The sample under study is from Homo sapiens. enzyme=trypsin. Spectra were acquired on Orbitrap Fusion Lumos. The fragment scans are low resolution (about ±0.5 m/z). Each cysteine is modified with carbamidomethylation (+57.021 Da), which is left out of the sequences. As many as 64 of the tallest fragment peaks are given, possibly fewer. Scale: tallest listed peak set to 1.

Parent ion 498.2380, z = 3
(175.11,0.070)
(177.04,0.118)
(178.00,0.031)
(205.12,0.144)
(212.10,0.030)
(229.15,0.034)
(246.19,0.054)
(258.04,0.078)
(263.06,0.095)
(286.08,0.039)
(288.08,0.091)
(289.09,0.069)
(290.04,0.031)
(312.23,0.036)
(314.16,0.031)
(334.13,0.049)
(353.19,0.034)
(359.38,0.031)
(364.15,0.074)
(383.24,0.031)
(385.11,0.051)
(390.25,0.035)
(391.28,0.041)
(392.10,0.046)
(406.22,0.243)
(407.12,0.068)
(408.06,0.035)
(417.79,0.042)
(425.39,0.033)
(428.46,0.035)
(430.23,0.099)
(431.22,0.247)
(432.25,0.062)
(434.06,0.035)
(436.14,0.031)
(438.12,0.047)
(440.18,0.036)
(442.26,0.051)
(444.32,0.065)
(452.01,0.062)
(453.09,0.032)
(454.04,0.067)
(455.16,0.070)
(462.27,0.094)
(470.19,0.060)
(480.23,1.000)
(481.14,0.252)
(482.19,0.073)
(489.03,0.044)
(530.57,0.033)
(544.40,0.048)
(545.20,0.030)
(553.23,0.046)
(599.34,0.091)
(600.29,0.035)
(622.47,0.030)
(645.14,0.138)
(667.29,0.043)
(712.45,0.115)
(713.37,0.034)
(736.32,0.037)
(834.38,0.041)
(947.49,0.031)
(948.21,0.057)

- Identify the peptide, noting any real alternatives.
  GFPPEAINNFCAR 98%

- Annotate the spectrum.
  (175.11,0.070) [y1+]
(177.04,0.118) [a2+]
(178.00,0.031) [?]
(205.12,0.144) [b2+]
(212.10,0.030) [?]
(229.15,0.034) [y2-NH3+]
(246.19,0.054) [y2+]
(258.04,0.078) [?]
(263.06,0.095) [?]
(286.08,0.039) [?]
(288.08,0.091) [?]
(289.09,0.069) [?]
(290.04,0.031) [?]
(312.23,0.036) [?]
(314.16,0.031) [?]
(334.13,0.049) [?]
(353.19,0.034) [?]
(359.38,0.031) [?]
(364.15,0.074) [?]
(383.24,0.031) [?]
(385.11,0.051) [?]
(390.25,0.035) [?]
(391.28,0.041) [y6++]
(392.10,0.046) [?]
(406.22,0.243) [y3+]
(407.12,0.068) [y3+ 13C]
(408.06,0.035) [?]
(417.79,0.042) [?]
(425.39,0.033) [?]
(428.46,0.035) [?]
(430.23,0.099) [?]
(431.22,0.247) [?]
(432.25,0.062) [?]
(434.06,0.035) [?]
(436.14,0.031) [?]
(438.12,0.047) [?]
(440.18,0.036) [?]
(442.26,0.051) [?]
(444.32,0.065) [?]
(452.01,0.062) [?]
(453.09,0.032) [?]
(454.04,0.067) [?]
(455.16,0.070) [?]
(462.27,0.094) [?]
(470.19,0.060) [?]
(480.23,1.000) [?]
(481.14,0.252) [?]
(482.19,0.073) [?]
(489.03,0.044) [?]
(530.57,0.033) [?]
(544.40,0.048) [?]
(545.20,0.030) [?]
(553.23,0.046) [y4+]
(599.34,0.091) [b6+]
(600.29,0.035) [b6+ 13C]
(622.47,0.030) [?]
(645.14,0.138) [y11++]
(667.29,0.043) [y5+]
(712.45,0.115) [b7+]
(713.37,0.034) [b7+ 13C]
(736.32,0.037) [?]
(834.38,0.041) [?]
(947.49,0.031) [?]
(948.21,0.057) [?]

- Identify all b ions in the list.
  b2, b6 and b7.

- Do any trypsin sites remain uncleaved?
  It has none.